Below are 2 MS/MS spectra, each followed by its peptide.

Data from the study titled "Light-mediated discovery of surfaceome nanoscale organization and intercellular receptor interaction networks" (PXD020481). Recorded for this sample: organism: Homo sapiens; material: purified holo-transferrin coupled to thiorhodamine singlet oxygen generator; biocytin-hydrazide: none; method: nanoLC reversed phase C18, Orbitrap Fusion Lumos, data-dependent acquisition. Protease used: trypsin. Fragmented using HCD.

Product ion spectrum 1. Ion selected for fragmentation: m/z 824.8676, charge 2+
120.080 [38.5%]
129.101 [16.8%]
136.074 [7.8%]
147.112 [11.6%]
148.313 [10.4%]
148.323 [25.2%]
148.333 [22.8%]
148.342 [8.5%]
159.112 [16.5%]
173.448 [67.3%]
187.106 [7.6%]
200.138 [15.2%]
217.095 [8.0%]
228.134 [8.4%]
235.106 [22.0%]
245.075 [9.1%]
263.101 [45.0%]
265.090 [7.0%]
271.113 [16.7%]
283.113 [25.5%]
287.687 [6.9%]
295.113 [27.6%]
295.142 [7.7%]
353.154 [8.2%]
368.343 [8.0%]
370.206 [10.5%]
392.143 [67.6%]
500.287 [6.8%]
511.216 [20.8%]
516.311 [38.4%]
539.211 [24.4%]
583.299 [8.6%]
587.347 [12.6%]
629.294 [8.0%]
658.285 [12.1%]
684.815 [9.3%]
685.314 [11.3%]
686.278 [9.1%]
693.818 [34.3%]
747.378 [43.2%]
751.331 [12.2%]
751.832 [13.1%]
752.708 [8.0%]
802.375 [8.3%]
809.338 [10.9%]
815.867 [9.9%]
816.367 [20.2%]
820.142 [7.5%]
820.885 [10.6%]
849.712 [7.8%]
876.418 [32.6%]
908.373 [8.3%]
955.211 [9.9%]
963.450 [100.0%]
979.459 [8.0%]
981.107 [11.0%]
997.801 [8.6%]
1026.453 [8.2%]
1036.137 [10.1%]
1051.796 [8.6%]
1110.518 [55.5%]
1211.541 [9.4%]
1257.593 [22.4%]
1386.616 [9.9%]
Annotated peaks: 147.112: y1 +K; 516.311: y5; 587.347: y6 +A; 747.378: y8 +GC; 876.418: y9 +E; 963.450: y10 +S; 1110.518: y11 +F; 1257.593: y12 +F; 629.294: y12²⁺; 1386.616: y13 +E; 693.818: y13²⁺; 751.331: y14²⁺ +D; 263.101: b2 +FD; 392.143: b3 +E; 539.211: b4 +F; 686.278: b5 +F; 129.101: y1-H2O; 684.815: y13-H2O²⁺; 235.106: a2; 511.216: a4; 658.285: a5; 245.075: DE internal; 295.142: FF internal; 370.206: PGSK internal; 120.080: immonium F; 685.314: y13-H2O²⁺ 13C; 751.832: y14²⁺ 13C
Top hit: FDEFFSEGCAPGSKK
Conf.: 99%
Alternative assignments: none
Precursor error: -2.0 ppm; Explained intensity: 59%; Backbone bonds with an ion: 10 of 14

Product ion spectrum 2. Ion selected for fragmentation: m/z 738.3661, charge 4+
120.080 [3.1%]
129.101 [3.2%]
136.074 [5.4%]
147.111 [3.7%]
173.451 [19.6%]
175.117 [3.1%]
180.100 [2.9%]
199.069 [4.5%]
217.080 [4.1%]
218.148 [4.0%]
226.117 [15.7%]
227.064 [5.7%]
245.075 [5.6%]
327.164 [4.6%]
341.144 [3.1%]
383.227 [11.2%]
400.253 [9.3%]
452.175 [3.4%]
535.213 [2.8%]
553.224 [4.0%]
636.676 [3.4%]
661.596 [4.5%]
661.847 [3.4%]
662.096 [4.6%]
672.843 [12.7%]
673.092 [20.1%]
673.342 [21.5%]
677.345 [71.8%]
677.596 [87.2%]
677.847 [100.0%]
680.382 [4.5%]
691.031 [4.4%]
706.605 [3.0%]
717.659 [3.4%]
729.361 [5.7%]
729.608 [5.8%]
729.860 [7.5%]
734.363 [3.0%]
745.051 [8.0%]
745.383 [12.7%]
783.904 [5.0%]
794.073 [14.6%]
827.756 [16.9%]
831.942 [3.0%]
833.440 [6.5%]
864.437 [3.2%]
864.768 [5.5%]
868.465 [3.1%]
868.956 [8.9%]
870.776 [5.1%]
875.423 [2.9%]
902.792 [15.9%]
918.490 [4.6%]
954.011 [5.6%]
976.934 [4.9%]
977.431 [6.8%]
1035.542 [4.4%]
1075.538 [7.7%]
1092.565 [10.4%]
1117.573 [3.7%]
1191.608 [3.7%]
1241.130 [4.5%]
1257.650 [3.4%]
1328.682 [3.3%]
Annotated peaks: 175.117: y1 +R; 734.363: y12²⁺; 783.904: y13²⁺ +V; 833.440: y14²⁺ +V; 868.956: y15²⁺ +A; 918.490: y16²⁺ +V; 954.011: y17²⁺ +A; 1035.542: y18²⁺ +Y; 745.051: y19³⁺ +Y; 794.073: y20³⁺ +F; 1241.130: y21²⁺ +T; 827.756: y21³⁺; 902.792: y23³⁺ +PQ; 677.345: y23⁴⁺; 245.075: b2 +ED; 227.064: b2-H2O; 452.175: b4-H2O; 553.224: b5-H2O; 217.080: a2; 327.164: PQT internal; 341.144: DPQ internal; 120.080: immonium F; 136.074: immonium Y; 677.596: y23⁴⁺ 13C; 677.847: y23⁴⁺ 13C2; 745.383: y19³⁺ 13C
Top hit: EDPQTFYYAVAVVKKDSGFQM[Oxidation]NQLR
Conf.: 99%
Alternative assignments: none
Precursor error: +0.7 ppm; Explained intensity: 62%; Backbone bonds with an ion: 12 of 24